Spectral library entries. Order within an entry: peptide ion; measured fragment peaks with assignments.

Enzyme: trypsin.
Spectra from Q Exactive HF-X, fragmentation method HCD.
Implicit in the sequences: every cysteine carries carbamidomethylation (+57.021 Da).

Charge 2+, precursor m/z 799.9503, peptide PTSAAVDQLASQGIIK
455.102 ... 100, 309.185 ... 95, 171.115 ... 84 [a2],
1072.615 ... 72 [y10], 120.082 ... 70, 284.200 ... 58 [GII internal],
428.219 ... 55 [b5], 967.419 ... 47, 1171.681 ... 44 [y11],
199.110 ... 43 [b2], 716.441 ... 40 [y7], 1061.558 ... 38,
357.181 ... 37 [b4], 102.093 ... 36, 136.077 ... 33,
147.115 ... 33 [y1], 527.290 ... 33 [b6], 990.520 ... 32,
645.405 ... 32 [y6], 1242.731 ... 31 [y12], 1080.507 ... 30,
129.104 ... 29 [y1-H2O], 268.132 ... 29 [b3-H2O], 1400.794 ... 29 [y14],
357.124 ... 29, 1151.554 ... 26, 260.199 ... 24 [y2],
426.165 ... 23, 348.197 ... 23, 957.598 ... 22 [y9],
518.303 ... 22, 286.143 ... 21 [b3], 686.879 ... 21,
143.120 ... 21, 339.170 ... 21 [b4-H2O], 903.418 ... 20,
525.241 ... 20, 852.387 ... 19, 329.187 ... 19 [a4],
829.528 ... 19 [y8], 430.311 ... 19 [y4], 428.291 ... 19,
410.210 ... 18 [b5-H2O], 315.134 ... 17, 770.383 ... 17 [b8],
355.129 ... 17, 392.190 ... 17, 244.096 ... 16 [DQ internal],
447.267 ... 16, 181.100 ... 16 [b2-H2O], 249.163 ... 16,
130.088 ... 16 [y1-NH3], 229.122 ... 15, 215.142 ... 15,
186.126 ... 15, 642.318 ... 14 [b7], 1087.541 ... 14,
400.224 ... 14 [a5], 524.248 ... 14, 277.163 ... 14,
1244.634 ... 13, 966.426 ... 13, 300.923 ... 13,
499.295 ... 12 [a6]
Match probability: 99%